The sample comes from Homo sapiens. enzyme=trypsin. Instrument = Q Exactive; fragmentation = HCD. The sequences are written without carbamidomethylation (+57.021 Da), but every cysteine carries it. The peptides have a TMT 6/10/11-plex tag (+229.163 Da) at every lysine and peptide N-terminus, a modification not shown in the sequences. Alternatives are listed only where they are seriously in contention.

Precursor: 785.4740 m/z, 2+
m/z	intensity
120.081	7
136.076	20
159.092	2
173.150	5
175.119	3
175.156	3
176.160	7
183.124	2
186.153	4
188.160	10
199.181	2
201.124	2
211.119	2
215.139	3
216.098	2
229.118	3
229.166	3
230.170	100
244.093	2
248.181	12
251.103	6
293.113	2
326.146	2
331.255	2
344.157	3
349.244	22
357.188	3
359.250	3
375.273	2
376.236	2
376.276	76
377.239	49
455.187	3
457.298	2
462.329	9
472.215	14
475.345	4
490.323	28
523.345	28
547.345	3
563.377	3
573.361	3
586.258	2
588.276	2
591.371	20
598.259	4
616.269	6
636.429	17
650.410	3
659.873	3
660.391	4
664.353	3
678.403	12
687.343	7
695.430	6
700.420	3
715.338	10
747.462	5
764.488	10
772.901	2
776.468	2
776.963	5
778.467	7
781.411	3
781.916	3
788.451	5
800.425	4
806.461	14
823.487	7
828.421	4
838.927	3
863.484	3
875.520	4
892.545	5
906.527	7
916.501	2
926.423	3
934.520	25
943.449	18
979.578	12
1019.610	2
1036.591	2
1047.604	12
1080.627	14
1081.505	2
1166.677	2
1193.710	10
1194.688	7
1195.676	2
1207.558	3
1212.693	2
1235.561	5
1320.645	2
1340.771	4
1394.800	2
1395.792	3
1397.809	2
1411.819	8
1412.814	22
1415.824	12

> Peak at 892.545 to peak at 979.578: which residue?
Difference 87.033, in line with serine (S) (residue mass 87.032).

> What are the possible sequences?
FLTSQQLFK
Confidence: 99%

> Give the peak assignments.
120.081 = immonium F | 215.139 = int. LT | 216.098 = int. SQ | 230.170 = whole tag | 326.146 = int. SQQ-H2O | 344.157 = int. SQQ | 349.244 = a1+ | 359.250 = y1-NH3+ | 376.276 = y1+ | 377.239 = b1+ | 462.329 = a2+ | 490.323 = b2+ | 523.345 = y2+ | 563.377 = a3+ | 573.361 = b3-H2O+ | 591.371 = b3+ | 636.429 = y3+ | 650.410 = a4+ | 660.391 = b4-H2O+ | 678.403 = b4+ | 747.462 = y4-NH3+ | 764.488 = y4+ | 776.468 = precursor-H2O++ | 776.963 = precursor-NH3++ | 778.467 = a5+ | 788.451 = b5-H2O+ | 806.461 = b5+ | 875.520 = y5-NH3+ | 892.545 = y5+ | 906.527 = a6+ | 934.520 = b6+ | 979.578 = y6+ | 1019.610 = a7+ | 1047.604 = b7+ | 1080.627 = y7+ | 1193.710 = y8+

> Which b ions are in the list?
b1, b2, b3, b4, b5, b6 and b7.

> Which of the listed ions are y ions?
y1, y2, y3, y4, y5, y6, y7 and y8.